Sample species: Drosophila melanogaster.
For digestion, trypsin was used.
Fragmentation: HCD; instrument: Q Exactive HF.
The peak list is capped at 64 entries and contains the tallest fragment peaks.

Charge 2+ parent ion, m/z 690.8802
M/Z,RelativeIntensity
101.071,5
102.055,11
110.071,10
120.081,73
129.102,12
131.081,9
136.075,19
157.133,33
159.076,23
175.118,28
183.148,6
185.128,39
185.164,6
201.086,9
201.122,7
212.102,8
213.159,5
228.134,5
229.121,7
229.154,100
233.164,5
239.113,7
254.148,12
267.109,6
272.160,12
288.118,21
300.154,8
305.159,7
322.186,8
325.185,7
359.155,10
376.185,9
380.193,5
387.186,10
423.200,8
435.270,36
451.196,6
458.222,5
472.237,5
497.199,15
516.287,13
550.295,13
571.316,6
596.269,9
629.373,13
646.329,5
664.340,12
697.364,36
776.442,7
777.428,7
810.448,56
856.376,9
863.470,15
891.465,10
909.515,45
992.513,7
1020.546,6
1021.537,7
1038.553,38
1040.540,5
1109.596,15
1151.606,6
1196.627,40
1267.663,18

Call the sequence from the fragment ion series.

The 2+ precursor ion, m/z 690.8802, has neutral mass 1379.746 Da.

y-ion series, C-terminus onward, starting at 19.018 (water plus a proton):
y1 175.118: +156.100 = R
y2 322.186: +147.068 = F
y3 435.270: +113.084 = L/I
y4 550.295: +115.025 = D
y5 697.364: +147.069 = F
y6 810.448: +113.084 = L/I
y7 909.515: +99.067 = V
y8 1038.553: +129.038 = E
y9 1109.596: +71.043 = A
y10 1196.627: +87.031 = S
y11 1267.663: +71.036 = A
Going from the last y ion to the whole peptide (MH+): 113.09 = L/I

b-ion ladder, read starting at the N-terminus, from a single proton (1.007):
b2 185.128: +184.121 = a gap consistent with A + L/I
b3 272.160: +87.032 = S
b5 472.237: +200.077 = a gap consistent with A + E, or C + P

Match = IASAEVIFDIFR, mass (calc.) = 1379.745 Da. Telling L from I takes more than these masses.

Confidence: 99%
Assigned peaks:
102.06 Imm-E
120.08 Imm-F
131.08 int. AS-CO
157.13 a2
159.08 int. AS
175.12 y1
185.13 b2
185.16 int. VI-CO
201.09 int. AE
213.16 int. VI
254.15 b3-H2O
272.16 b3
288.12 int. SAE
300.15 int. AEV
305.16 y2-NH3
322.19 y2
325.19 b4-H2O
359.16 int. ASAE
376.19 int. IFD
387.19 int. SAEV
435.27 y3
472.24 b5
550.30 y4
697.36 y5
810.45 y6
909.52 y7
1020.55 y8-H2O
1021.54 y8-NH3
1038.55 y8
1109.60 y9
1196.63 y10
1267.66 y11